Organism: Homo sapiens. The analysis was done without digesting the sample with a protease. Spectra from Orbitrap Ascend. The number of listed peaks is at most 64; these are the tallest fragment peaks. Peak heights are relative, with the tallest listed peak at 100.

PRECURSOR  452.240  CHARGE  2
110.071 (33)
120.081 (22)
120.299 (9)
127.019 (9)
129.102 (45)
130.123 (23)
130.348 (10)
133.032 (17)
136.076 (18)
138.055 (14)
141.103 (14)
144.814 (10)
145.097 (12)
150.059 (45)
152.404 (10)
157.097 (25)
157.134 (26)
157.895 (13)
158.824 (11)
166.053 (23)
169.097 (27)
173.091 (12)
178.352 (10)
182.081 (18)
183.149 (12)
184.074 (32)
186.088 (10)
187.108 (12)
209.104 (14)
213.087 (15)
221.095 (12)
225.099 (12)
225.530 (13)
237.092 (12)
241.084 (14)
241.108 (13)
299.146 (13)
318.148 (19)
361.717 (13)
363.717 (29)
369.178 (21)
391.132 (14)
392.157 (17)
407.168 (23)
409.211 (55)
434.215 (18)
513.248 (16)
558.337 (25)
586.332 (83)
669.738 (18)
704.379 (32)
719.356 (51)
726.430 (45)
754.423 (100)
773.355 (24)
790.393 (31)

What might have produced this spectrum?
LASRSAPAM
Confidence in the match: confident, 99%
Other possibilities: -

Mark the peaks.
y1 at 150.06; a2 at 157.13; y2 at 221.10; y3 at 318.15; a6 at 558.34; b6 at 586.33; y7 at 719.36; a8 at 726.43; b8 at 754.42; y8-17 at 773.36; y8 at 790.39

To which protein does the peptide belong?
Palladin (PALLD, Q8WX93), residues 715 to 723.